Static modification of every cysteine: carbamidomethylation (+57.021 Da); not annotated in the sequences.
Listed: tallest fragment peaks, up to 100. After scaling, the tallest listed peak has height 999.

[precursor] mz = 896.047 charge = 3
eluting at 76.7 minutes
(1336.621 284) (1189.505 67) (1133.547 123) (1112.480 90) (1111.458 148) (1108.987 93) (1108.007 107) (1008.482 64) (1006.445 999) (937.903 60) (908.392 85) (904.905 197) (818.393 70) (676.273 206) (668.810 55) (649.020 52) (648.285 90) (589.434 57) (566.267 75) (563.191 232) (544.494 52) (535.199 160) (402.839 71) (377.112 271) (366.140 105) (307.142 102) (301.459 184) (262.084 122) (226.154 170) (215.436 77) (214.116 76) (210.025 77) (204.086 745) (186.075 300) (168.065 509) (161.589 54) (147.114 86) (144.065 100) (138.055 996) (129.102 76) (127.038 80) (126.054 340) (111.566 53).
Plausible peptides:
1. TCDWLPKPNMSATCK carrying about 876 Da of N-glycan of unsettled composition, taking the precursor as the M+1 isotope peak	strong, 90%
Marked peaks:
* 147.11 = y1+
* 307.14 = y2+
* 566.27 = y5+
* 908.39 = y8+
* 1133.55 = y10+
* 262.08 = b2+
* 377.11 = b3+
* 563.19 = b4+
* 676.27 = b5+
* 129.10 = y1-H2O+
* 535.20 = a4+
* 138.06 = oxonium HexNAc fragment
* 144.07 = oxonium HexNAc fragment
* 168.07 = oxonium HexNAc-2H2O
* 186.08 = oxonium HexNAc-H2O
* 204.09 = oxonium HexNAc
* 366.14 = oxonium HexHexNAc
* 904.91 = Y0++
* 1006.45 = Y1++
* 1108.01 = Y2++
* 226.15 = int. PK

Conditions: This sample is of Sus scrofa domesticus origin. The protein sample was treated with trypsin for digestion. Acquired on Q Exactive HF with HCD.